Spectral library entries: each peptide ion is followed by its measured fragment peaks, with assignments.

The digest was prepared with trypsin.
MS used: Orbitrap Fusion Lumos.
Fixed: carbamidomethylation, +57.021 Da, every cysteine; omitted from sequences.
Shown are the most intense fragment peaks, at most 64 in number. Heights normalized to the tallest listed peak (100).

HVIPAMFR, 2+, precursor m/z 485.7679
MZ=101.070|INT=4
MZ=110.071|INT=45 imm. H
MZ=120.081|INT=17 imm. F
MZ=129.102|INT=14
MZ=130.086|INT=5
MZ=136.076|INT=11
MZ=138.066|INT=6
MZ=143.118|INT=3
MZ=147.113|INT=8
MZ=157.133|INT=6
MZ=164.118|INT=6
MZ=169.097|INT=6 internal-PA
MZ=169.134|INT=3
MZ=175.119|INT=24 y1
MZ=178.267|INT=3
MZ=183.113|INT=3
MZ=183.149|INT=4
MZ=185.165|INT=4
MZ=187.144|INT=3
MZ=192.113|INT=3
MZ=193.096|INT=3
MZ=197.128|INT=3
MZ=199.180|INT=11
MZ=201.123|INT=8
MZ=209.140|INT=67 a2
MZ=217.134|INT=4
MZ=237.134|INT=44 b2
MZ=242.150|INT=4
MZ=258.146|INT=4
MZ=259.109|INT=3
MZ=260.197|INT=3
MZ=275.173|INT=3
MZ=282.182|INT=3 internal-IPA
MZ=288.203|INT=10
MZ=300.138|INT=6 internal-PAM
MZ=305.161|INT=4 y2-NH3
MZ=315.164|INT=6
MZ=328.130|INT=3
MZ=332.209|INT=42 b3-H2O
MZ=347.101|INT=4
MZ=350.219|INT=10 b3
MZ=357.178|INT=4
MZ=369.250|INT=3
MZ=373.152|INT=5
MZ=389.220|INT=3
MZ=436.202|INT=4 y3-NH3
MZ=447.206|INT=3 internal-PAMF
MZ=453.233|INT=3
MZ=482.173|INT=3
MZ=519.301|INT=4
MZ=524.266|INT=3 y4
MZ=561.291|INT=3
MZ=595.365|INT=4
MZ=604.292|INT=15 y5-NH3
MZ=616.363|INT=4
MZ=621.318|INT=84 y5
MZ=716.392|INT=3
MZ=717.376|INT=6 y6-NH3
MZ=718.390|INT=4
MZ=727.407|INT=22
MZ=734.402|INT=100 y6
MZ=744.416|INT=7
MZ=833.470|INT=50 y7
MZ=969.526|INT=11
Reliability: 99%

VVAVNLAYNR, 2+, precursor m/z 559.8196
MZ=129.102|INT=5
MZ=143.118|INT=5
MZ=147.113|INT=5
MZ=158.092|INT=5 y1-NH3
MZ=171.113|INT=5
MZ=171.149|INT=31 a2
MZ=175.119|INT=6 y1
MZ=183.113|INT=15
MZ=185.165|INT=4
MZ=186.087|INT=8
MZ=199.144|INT=27 b2
MZ=200.140|INT=8
MZ=211.108|INT=14
MZ=217.137|INT=8
MZ=218.150|INT=8
MZ=228.134|INT=50
MZ=233.095|INT=3
MZ=247.111|INT=7
MZ=254.151|INT=8
MZ=257.125|INT=6
MZ=270.182|INT=19 b3
MZ=282.145|INT=4
MZ=285.156|INT=4 internal-AVN
MZ=299.172|INT=31
MZ=325.188|INT=21
MZ=329.182|INT=4
MZ=346.209|INT=4
MZ=353.182|INT=3
MZ=370.209|INT=4
MZ=375.170|INT=3
MZ=386.207|INT=4
MZ=401.217|INT=4
MZ=403.230|INT=34
MZ=452.227|INT=9 y3
MZ=487.251|INT=3
MZ=516.315|INT=28
MZ=523.263|INT=19 y4
MZ=584.287|INT=3
MZ=585.277|INT=3
MZ=602.298|INT=4
MZ=636.347|INT=14 y5
MZ=647.355|INT=29
MZ=673.336|INT=4
MZ=731.385|INT=3
MZ=733.364|INT=6 y6-NH3
MZ=748.403|INT=60
MZ=750.394|INT=61 y6
MZ=761.326|INT=4
MZ=777.387|INT=3
MZ=801.428|INT=3
MZ=819.443|INT=47
MZ=849.460|INT=32 y7
MZ=856.465|INT=4
MZ=872.462|INT=5
MZ=874.400|INT=6
MZ=890.478|INT=55
MZ=900.455|INT=4
MZ=903.476|INT=5 y8-NH3
MZ=906.431|INT=9
MZ=920.495|INT=100 y8
MZ=969.489|INT=3
MZ=987.492|INT=4
MZ=1004.520|INT=20
MZ=1019.563|INT=8 y9
Reliability: 99%

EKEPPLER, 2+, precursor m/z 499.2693
MZ=110.071|INT=15
MZ=129.102|INT=46
MZ=130.050|INT=7
MZ=130.086|INT=11
MZ=133.043|INT=12
MZ=136.076|INT=10
MZ=147.077|INT=12
MZ=147.113|INT=18
MZ=158.092|INT=6 y1-NH3
MZ=159.092|INT=35
MZ=165.069|INT=26
MZ=175.119|INT=37 y1
MZ=181.061|INT=8
MZ=197.103|INT=5
MZ=198.087|INT=9
MZ=199.181|INT=4
MZ=209.056|INT=5
MZ=212.103|INT=7
MZ=225.099|INT=13
MZ=226.083|INT=12
MZ=227.177|INT=4
MZ=240.135|INT=13 b2-H2O
MZ=243.110|INT=6
MZ=255.145|INT=49
MZ=259.122|INT=13
MZ=272.173|INT=33
MZ=276.102|INT=9
MZ=304.163|INT=7 y2
MZ=306.180|INT=9 y5 2+
MZ=307.144|INT=20
MZ=311.146|INT=4
MZ=367.142|INT=7
MZ=368.230|INT=5
MZ=369.176|INT=5 b3-H2O
MZ=384.170|INT=5
MZ=385.257|INT=26
MZ=387.190|INT=7 b3
MZ=394.175|INT=20
MZ=411.178|INT=6
MZ=412.165|INT=5
MZ=454.186|INT=6
MZ=463.194|INT=4
MZ=481.209|INT=49
MZ=481.692|INT=5
MZ=514.299|INT=13 y4
MZ=522.315|INT=11
MZ=550.229|INT=8
MZ=568.241|INT=67
MZ=568.772|INT=7
MZ=611.353|INT=59 y5
MZ=623.366|INT=11
MZ=661.377|INT=8
MZ=667.320|INT=7
MZ=703.393|INT=4
MZ=720.412|INT=100
MZ=722.406|INT=8
MZ=736.308|INT=5
MZ=740.395|INT=14 y6
MZ=752.370|INT=5
MZ=754.320|INT=35
MZ=780.398|INT=6
MZ=843.358|INT=5
MZ=868.373|INT=8
MZ=978.413|INT=42
Reliability: 98%

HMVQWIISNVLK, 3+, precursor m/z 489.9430
MZ=127.084|INT=5
MZ=129.102|INT=8 y1-H2O
MZ=130.065|INT=19
MZ=130.086|INT=4 y1-NH3
MZ=136.076|INT=7
MZ=147.112|INT=8 y1
MZ=157.097|INT=5
MZ=159.091|INT=53 imm. W
MZ=175.119|INT=8
MZ=187.087|INT=12
MZ=193.108|INT=9
MZ=199.181|INT=5 internal-II-CO
MZ=201.123|INT=4 internal-IS
MZ=202.082|INT=12 internal-SN
MZ=205.100|INT=3
MZ=214.118|INT=6 internal-NV
MZ=226.118|INT=14
MZ=227.176|INT=4 internal-II
MZ=228.134|INT=4 internal-VQ
MZ=241.112|INT=4 a2
MZ=244.108|INT=8
MZ=258.160|INT=13
MZ=260.197|INT=15 y2
MZ=269.107|INT=30 b2
MZ=272.174|INT=5
MZ=286.155|INT=20
MZ=297.155|INT=5 internal-ISN-H2O
MZ=301.151|INT=19 internal-SNV
MZ=315.167|INT=18 internal-ISN
MZ=324.139|INT=3
MZ=327.663|INT=7
MZ=333.147|INT=3 b5-NH3 2+
MZ=343.176|INT=22
MZ=350.165|INT=19 b3-H2O
MZ=359.173|INT=4 internal-MVQ
MZ=359.265|INT=5 y3
MZ=363.180|INT=4
MZ=368.175|INT=23 b3
MZ=371.239|INT=4
MZ=385.201|INT=7
MZ=386.239|INT=13
MZ=414.234|INT=23 internal-ISNV
MZ=419.995|INT=7
MZ=435.168|INT=3
MZ=462.251|INT=3
MZ=468.239|INT=5 a4
MZ=473.307|INT=10 y4
MZ=492.269|INT=3
MZ=496.233|INT=68 b4
MZ=499.321|INT=4
MZ=510.290|INT=4
MZ=527.319|INT=3
MZ=544.342|INT=4
MZ=560.340|INT=51 y5
MZ=565.255|INT=4
MZ=637.297|INT=19
MZ=638.328|INT=7
MZ=643.409|INT=3
MZ=654.316|INT=21 a5
MZ=666.341|INT=3
MZ=673.423|INT=100 y6
MZ=682.312|INT=67 b5
MZ=786.507|INT=17 y7
MZ=795.402|INT=3 b6
Reliability: 99%

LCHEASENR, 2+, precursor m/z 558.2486
MZ=110.068|INT=8
MZ=113.089|INT=1
MZ=126.694|INT=2
MZ=129.103|INT=3
MZ=131.118|INT=4
MZ=147.113|INT=5
MZ=175.118|INT=5 y1
MZ=178.246|INT=5
MZ=187.332|INT=2
MZ=197.129|INT=2
MZ=212.103|INT=3
MZ=226.119|INT=5
MZ=226.492|INT=3
MZ=239.113|INT=3 internal-HE-CO
MZ=244.129|INT=6
MZ=244.165|INT=30
MZ=257.094|INT=3
MZ=260.196|INT=4
MZ=267.109|INT=6 internal-HE
MZ=272.171|INT=6
MZ=274.122|INT=3 b2
MZ=289.163|INT=6 y2
MZ=298.099|INT=7 internal-CH
MZ=299.207|INT=6
MZ=315.164|INT=3
MZ=320.173|INT=3
MZ=358.207|INT=17
MZ=359.263|INT=6
MZ=376.150|INT=3
MZ=384.294|INT=4
MZ=411.183|INT=5 b3
MZ=412.290|INT=14
MZ=430.302|INT=5
MZ=484.190|INT=4
MZ=492.699|INT=4 y8-H2O 2+
MZ=493.193|INT=7 y8-NH3 2+
MZ=505.242|INT=7 y4
MZ=525.777|INT=4
MZ=576.271|INT=31 y5
MZ=705.314|INT=49 y6
MZ=842.372|INT=100 y7
MZ=1002.385|INT=35
MZ=1115.475|INT=26
Reliability: 99%